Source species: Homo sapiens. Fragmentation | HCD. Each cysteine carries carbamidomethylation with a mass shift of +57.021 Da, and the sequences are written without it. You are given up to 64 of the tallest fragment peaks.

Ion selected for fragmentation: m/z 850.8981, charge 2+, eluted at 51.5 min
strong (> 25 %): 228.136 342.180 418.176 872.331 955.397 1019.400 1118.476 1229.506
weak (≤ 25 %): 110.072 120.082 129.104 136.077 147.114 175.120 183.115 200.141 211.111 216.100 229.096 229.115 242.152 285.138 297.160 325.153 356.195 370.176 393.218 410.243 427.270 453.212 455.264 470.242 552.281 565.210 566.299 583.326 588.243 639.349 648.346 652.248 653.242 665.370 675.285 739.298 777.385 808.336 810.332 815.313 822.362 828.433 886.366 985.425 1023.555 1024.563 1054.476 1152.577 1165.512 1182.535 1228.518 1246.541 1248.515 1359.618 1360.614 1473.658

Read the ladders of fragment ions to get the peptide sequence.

Precursor at m/z 850.8981 and 2+, hence neutral mass 1699.782 Da.

y ladder from the C-terminus, baseline water + proton = 19.018:
y 418.176: +399.158 = an open gap
y 565.210: +147.034 = M(+15.99)
y 652.248: +87.038 = S
y 815.313: +163.065 = Y
y 872.331: +57.018 = G
y 1019.400: +147.069 = F
y 1118.476: +99.076 = V
y 1246.541: +128.065 = Q
y 1359.618: +113.077 = L/I
y 1473.658: +114.040 = N
Remainder from the last y ion to MH+: 227.13 = tentatively A + R, or L/I + N, or Q + V, order unknown

b series, N-terminal end first, starting from the mass of a proton (1.007):
b2 228.136: +227.129 = tentatively A + R, or L/I + N, or Q + V, order unknown
b3 342.180: +114.044 = N
b4 455.264: +113.084 = L/I
b5 583.326: +128.062 = Q

Partial sequence: [227.129 Da]NLQVFGYSM(+15.99)[399.158 Da]. Leu and Ile weigh the same, so both are written L.

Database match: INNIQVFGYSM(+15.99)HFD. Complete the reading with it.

The gap of 227.129 is IN, calculated 227.127.
The gap of 399.158 is HFD, calculated 399.154.
Whole peptide: calculated 1699.766 Da, measured 1699.782.

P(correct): 0.99
Fragment assignments: 418.176 (y3) | 565.210 (y4) | 652.248 (y5) | 815.313 (y6) | 872.331 (y7) | 1019.400 (y8) | 1118.476 (y9) | 1246.541 (y10) | 1359.618 (y11) | 1473.658 (y12) | 228.136 (b2) | 342.180 (b3) | 455.264 (b4) | 583.326 (b5) | 588.243 (y5-CH4SO) | 808.336 (y7-CH4SO) | 955.397 (y8-CH4SO) | 1054.476 (y9-CH4SO) | 1182.535 (y10-CH4SO) | 1228.518 (y10-H2O) | 1229.506 (y10-NH3) | 211.111 (b2-NH3) | 325.153 (b3-NH3) | 566.299 (b5-NH3) | 665.370 (b6-NH3) | 200.141 (a2) | 427.270 (a4) | 229.096 (internal-NN) | 242.152 (internal-IQ) | 285.138 (internal-HF) | 356.195 (internal-NIQ) | 470.242 (internal-NNIQ) | 110.072 (Imm-H) | 120.082 (Imm-F) | 136.077 (Imm-Y) | 1360.614 (y11 iso1)